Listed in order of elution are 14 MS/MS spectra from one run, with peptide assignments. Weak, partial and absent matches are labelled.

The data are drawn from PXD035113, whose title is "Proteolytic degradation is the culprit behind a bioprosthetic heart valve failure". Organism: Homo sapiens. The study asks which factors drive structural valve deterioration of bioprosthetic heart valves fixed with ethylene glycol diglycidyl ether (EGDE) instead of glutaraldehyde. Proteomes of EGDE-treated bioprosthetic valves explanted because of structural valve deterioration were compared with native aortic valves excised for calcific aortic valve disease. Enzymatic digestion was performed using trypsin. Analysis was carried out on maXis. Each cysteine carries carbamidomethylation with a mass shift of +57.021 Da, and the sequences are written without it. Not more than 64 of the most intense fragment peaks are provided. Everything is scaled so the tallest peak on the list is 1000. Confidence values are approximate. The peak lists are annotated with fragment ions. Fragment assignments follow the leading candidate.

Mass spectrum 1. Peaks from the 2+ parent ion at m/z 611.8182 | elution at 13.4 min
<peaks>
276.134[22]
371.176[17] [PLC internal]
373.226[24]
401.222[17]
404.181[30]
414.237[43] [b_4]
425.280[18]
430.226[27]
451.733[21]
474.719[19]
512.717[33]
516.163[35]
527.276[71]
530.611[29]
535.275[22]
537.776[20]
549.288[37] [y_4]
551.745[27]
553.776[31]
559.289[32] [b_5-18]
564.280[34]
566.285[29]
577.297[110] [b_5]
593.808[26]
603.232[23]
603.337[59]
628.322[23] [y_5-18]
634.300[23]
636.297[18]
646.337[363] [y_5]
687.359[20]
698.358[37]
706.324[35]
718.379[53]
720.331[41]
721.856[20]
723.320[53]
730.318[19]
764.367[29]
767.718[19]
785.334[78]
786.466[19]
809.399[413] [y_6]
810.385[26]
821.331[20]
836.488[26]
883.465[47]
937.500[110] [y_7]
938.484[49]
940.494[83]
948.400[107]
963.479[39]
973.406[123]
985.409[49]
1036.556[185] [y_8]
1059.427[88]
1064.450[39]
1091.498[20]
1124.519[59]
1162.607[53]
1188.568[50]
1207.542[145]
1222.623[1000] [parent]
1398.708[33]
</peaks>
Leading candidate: GEVKYPLCTR
ID confidence: 99%
Runners-up: n/a
Elemental formula: C53H87N15O16S | Monoisotopic mass: 1221.6176 Da | Protein match: Coagulation factor XIII B chain (F13B, P05160) | Order not fixed by the main ion series: G1-E2, L7-R10

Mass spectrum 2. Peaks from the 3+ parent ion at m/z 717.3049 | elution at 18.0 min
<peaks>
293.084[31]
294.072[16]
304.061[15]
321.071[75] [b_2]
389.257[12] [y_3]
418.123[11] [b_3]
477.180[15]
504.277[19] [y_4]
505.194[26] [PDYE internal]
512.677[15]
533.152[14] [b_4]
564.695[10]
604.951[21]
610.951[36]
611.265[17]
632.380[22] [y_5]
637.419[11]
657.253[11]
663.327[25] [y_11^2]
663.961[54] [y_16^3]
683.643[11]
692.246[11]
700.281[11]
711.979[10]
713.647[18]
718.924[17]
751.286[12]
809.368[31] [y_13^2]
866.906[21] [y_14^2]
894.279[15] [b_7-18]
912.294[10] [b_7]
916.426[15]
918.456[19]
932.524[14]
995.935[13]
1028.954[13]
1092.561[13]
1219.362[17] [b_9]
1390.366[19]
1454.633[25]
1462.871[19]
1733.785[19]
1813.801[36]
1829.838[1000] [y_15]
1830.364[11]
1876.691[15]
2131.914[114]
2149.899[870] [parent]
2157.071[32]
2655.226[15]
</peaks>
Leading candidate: CCPDYESFCAEVKDNKK
ID confidence: 99%
Runners-up: n/a
Elemental formula: C89H136N24O32S3 | Monoisotopic mass: 2148.8915 Da | Protein match: Isoform C of Proteoglycan 4 (PRG4, Q92954-3) | Order not fixed by the main ion series: Y5-E6, F8-C9, A10-V12, N15-K17

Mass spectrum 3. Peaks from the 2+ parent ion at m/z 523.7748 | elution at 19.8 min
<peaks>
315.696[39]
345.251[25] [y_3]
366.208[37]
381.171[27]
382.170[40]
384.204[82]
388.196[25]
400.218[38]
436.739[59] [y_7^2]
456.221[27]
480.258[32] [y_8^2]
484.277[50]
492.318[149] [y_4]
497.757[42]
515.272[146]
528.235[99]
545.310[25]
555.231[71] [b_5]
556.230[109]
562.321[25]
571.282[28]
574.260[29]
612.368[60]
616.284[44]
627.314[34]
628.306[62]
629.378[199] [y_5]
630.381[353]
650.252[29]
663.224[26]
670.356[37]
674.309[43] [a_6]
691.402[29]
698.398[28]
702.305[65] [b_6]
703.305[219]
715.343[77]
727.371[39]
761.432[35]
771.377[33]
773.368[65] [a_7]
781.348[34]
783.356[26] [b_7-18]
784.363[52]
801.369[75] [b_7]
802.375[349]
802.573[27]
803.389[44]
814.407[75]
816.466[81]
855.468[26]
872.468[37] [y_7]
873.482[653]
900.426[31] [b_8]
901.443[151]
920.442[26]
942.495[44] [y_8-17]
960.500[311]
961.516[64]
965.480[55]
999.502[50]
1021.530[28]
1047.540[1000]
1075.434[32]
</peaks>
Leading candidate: SSGWHFVVK
ID confidence: 90%
Runners-up: n/a
Elemental formula: C50H71N13O12 | Monoisotopic mass: 1045.5345 Da | Protein match: Complement component C7 (C7, P10643) | Order not fixed by the main ion series: G3-W4

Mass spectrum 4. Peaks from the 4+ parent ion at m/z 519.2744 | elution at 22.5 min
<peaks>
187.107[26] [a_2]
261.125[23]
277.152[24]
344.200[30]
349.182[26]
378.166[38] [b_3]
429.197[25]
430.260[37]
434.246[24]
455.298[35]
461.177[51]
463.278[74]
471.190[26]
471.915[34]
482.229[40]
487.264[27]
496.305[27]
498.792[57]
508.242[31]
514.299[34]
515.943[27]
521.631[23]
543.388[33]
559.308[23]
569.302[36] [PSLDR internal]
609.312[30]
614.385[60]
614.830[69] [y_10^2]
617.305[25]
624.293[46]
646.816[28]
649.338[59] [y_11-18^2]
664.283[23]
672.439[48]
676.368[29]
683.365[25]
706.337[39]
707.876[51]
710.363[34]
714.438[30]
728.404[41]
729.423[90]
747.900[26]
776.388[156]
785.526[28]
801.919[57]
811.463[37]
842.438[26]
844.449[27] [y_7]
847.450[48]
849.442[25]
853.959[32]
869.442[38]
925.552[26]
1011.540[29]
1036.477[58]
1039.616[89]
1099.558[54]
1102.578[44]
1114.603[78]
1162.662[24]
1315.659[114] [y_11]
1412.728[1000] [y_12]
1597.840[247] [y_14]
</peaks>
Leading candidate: DVYVGKPSLDRPIQAMER
ID confidence: 90%
Runners-up: n/a
Elemental formula: C90H148N26O28S | Monoisotopic mass: 2073.0677 Da | Protein match: Beta-1,3-N-acetylglucosaminyltransferase lunatic fringe (LFNG, Q8NES3) | Order not fixed by the main ion series: D1-Y3, G5-K6, L9-R11, P12-R18

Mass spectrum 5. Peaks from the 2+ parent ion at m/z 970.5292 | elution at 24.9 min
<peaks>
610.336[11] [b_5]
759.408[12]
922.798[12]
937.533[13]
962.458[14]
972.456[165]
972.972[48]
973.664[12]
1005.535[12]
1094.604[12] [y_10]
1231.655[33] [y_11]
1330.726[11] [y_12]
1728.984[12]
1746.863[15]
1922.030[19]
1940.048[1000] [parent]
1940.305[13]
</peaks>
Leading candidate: NPLVWVHASPEHVVVTR
ID confidence: 90%
Runners-up: n/a
Elemental formula: C89H138N26O23 | Monoisotopic mass: 1939.0428 Da | Protein match: Inter-alpha-trypsin inhibitor heavy chain H4 (ITIH4, Q14624) | Order not fixed by the main ion series: N1-W5, A8-R17

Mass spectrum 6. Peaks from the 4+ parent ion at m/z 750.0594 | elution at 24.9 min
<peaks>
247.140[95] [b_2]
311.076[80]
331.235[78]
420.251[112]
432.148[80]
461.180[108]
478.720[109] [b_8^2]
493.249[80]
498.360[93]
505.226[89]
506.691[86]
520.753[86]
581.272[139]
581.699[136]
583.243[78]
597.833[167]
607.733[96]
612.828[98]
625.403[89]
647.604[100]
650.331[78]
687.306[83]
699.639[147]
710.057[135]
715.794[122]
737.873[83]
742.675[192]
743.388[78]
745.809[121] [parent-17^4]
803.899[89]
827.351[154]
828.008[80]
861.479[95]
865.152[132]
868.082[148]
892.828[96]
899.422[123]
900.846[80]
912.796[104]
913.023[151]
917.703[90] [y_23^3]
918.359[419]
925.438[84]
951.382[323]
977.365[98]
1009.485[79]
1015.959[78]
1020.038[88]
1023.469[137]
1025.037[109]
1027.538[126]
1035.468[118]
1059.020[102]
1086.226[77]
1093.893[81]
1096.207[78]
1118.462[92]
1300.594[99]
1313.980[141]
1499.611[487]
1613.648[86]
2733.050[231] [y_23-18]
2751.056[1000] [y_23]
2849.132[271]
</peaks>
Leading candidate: FVCNSGYKIEGDEEMHCSDDGFWSK
ID confidence: 60%
Runners-up: other (confidence 40%)

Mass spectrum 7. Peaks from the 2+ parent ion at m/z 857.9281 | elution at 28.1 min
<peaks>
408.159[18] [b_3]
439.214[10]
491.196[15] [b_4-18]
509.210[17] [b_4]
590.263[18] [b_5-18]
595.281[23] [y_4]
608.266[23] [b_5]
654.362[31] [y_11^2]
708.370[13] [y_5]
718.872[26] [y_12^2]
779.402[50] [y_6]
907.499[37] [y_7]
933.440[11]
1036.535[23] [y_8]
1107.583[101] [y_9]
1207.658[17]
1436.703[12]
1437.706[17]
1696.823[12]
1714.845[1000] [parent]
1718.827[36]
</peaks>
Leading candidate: FMETVAEKALQEYR
ID confidence: 99%
Runners-up: n/a
Elemental formula: C76H119N19O24S | Monoisotopic mass: 1713.8396 Da | Protein match: Clusterin (CLU, P10909) | Order not fixed by the main ion series: F1-M2, Q11-R14

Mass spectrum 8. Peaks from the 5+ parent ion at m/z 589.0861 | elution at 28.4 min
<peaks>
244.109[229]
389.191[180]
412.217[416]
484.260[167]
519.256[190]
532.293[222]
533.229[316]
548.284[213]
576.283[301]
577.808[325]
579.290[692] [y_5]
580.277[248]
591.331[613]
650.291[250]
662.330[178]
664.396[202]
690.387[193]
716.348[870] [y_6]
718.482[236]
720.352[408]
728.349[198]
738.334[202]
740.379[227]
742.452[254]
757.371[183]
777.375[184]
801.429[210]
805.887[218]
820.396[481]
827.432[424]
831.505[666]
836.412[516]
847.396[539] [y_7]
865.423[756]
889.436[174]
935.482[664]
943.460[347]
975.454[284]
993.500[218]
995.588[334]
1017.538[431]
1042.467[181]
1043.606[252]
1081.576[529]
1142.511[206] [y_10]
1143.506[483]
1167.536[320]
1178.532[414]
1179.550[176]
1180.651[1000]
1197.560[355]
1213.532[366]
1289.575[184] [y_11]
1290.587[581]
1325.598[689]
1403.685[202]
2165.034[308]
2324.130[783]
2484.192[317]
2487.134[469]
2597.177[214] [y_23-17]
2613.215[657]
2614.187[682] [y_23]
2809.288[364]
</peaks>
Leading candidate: TLLECGVRPGHGDFLFTGHMHFGEAR
ID confidence: 60%
Runners-up: other (confidence 40%)

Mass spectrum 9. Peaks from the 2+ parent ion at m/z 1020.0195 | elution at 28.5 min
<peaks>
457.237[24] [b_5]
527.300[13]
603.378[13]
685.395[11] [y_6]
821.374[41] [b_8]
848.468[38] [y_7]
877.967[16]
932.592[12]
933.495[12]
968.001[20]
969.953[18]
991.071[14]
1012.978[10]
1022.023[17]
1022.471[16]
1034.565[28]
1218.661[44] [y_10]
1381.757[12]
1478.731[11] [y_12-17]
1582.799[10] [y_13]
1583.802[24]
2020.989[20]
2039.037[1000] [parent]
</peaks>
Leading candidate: ASQGISNYLAWYQQKPGK
ID confidence: 60%
Runners-up: other (confidence 40%)

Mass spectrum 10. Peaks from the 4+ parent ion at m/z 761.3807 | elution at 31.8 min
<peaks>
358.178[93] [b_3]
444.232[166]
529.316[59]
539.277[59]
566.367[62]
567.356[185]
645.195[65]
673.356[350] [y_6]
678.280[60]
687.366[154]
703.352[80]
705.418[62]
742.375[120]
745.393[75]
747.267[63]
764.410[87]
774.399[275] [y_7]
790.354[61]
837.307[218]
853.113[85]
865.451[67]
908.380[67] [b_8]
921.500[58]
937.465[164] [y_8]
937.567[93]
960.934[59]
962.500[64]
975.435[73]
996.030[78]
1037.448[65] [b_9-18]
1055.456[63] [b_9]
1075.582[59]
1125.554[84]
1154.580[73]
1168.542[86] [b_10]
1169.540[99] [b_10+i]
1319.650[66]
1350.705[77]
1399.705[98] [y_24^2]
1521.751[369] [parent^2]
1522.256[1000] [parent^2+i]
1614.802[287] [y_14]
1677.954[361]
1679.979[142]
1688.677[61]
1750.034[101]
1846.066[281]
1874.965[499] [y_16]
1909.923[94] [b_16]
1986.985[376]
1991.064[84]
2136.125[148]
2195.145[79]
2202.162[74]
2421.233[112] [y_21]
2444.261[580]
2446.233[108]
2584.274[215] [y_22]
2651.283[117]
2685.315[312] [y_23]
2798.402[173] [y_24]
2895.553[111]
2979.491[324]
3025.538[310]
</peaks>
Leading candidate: M(ox)PITYDNGFLFIHTDKPVYTPDQSVK
ID confidence: 90%
Runners-up: n/a
Elemental formula: C140H208N32O42S | Monoisotopic mass: 3041.4845 Da | Protein match: Complement C5 (C5, P01031) | Order not fixed by the main ion series: M1-P2, D6-G8, F11-I12, H13-K16, P17-V18, P21-K26

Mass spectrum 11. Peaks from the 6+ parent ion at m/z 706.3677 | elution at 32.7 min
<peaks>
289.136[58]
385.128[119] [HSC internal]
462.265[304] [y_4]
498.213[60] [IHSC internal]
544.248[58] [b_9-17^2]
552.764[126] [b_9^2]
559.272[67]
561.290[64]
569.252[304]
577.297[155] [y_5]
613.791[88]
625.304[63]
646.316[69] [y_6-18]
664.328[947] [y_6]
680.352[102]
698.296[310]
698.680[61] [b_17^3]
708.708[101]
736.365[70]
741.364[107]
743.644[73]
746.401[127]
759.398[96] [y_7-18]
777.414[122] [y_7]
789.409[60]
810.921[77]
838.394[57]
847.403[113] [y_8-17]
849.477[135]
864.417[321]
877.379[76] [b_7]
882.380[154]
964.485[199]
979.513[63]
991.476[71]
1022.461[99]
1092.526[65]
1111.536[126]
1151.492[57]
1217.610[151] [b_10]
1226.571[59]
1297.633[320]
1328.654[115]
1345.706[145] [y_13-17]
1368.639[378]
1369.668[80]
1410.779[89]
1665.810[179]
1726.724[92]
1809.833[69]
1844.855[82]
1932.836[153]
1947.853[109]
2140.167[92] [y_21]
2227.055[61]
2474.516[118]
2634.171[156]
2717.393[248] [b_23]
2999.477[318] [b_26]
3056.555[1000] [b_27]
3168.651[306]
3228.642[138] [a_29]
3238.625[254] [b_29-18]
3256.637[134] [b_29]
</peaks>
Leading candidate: GRYEFHSLNIHSCELLHSALRPVPGQGLSLSISDSSIR
ID confidence: 90%
Runners-up: n/a
Elemental formula: C184H294N56O57S | Monoisotopic mass: 4232.1549 Da | Protein match: Lipopolysaccharide-binding protein (LBP, P18428) | Order not fixed by the main ion series: G1-S7, L8-N9, H11-H17, S18-V23, P24-Q26, L28-S29, L30-S31, S35-R38

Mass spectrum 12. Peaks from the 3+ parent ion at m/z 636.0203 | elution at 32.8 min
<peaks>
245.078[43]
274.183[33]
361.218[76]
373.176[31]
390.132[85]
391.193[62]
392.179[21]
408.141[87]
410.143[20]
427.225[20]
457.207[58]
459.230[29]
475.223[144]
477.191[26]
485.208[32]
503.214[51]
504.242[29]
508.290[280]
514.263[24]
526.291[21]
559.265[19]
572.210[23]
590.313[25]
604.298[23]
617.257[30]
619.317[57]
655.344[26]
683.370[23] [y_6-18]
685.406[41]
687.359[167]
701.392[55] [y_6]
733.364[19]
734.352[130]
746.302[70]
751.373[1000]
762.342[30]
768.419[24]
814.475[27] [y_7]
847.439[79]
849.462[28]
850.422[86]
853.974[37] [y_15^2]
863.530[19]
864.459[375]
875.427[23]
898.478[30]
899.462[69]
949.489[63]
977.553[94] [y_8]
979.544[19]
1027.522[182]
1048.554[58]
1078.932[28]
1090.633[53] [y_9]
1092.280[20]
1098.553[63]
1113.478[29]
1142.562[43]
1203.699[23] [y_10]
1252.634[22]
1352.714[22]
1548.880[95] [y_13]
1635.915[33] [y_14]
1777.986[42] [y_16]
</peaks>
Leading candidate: GAAASPTFLLYLSQNKPK
ID confidence: 90%
Runners-up: n/a
Elemental formula: C88H140N22O25 | Monoisotopic mass: 1905.0360 Da | Protein match: T-cell surface glycoprotein CD8 alpha chain (CD8A, P01732) | Order not fixed by the main ion series: G1-A2, P6-F8, S13-K18

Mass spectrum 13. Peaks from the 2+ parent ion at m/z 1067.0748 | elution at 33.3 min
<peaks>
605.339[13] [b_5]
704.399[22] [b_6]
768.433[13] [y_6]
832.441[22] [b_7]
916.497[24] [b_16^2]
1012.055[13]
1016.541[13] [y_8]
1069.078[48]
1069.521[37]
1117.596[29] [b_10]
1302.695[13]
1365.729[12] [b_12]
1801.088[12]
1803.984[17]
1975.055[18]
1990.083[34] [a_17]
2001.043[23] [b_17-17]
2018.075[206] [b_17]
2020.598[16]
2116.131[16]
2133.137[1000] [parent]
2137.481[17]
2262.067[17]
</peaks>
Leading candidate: ALKYEVQGEVFTKPQLWP
ID confidence: 90%
Runners-up: n/a
Elemental formula: C102H153N23O27 | Monoisotopic mass: 2132.1306 Da | Protein match: C-reactive protein (CRP, P02741) | Order not fixed by the main ion series: A1-E5, G8-V10, F11-T12, K13-L16

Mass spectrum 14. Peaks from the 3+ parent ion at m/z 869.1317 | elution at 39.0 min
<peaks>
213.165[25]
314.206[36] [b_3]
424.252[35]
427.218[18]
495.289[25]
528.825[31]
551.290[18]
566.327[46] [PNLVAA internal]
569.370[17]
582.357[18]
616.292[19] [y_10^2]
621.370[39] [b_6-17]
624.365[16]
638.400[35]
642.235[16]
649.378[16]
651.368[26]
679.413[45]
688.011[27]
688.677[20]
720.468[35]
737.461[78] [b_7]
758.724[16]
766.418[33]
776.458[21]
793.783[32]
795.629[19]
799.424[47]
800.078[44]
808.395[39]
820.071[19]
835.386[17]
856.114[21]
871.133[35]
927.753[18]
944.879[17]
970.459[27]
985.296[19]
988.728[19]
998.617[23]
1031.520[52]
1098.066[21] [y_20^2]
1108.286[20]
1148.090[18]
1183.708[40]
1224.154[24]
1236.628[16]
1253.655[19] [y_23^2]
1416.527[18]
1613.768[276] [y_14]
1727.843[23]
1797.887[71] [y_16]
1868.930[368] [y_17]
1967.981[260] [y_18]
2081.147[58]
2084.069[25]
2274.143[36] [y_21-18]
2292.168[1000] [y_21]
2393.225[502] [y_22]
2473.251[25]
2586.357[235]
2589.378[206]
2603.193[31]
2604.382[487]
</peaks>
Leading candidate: VLTPNLVAALPPSTHGAGWQLFCR
ID confidence: 90%
Runners-up: n/a
Elemental formula: C119H185N33O31S | Monoisotopic mass: 2604.3635 Da | Protein match: Proprotein convertase subtilisin/kexin type 9 (PCSK9, Q8NBP7) | Order not fixed by the main ion series: N5-L6, A9-L10, P11-T14, H15-R24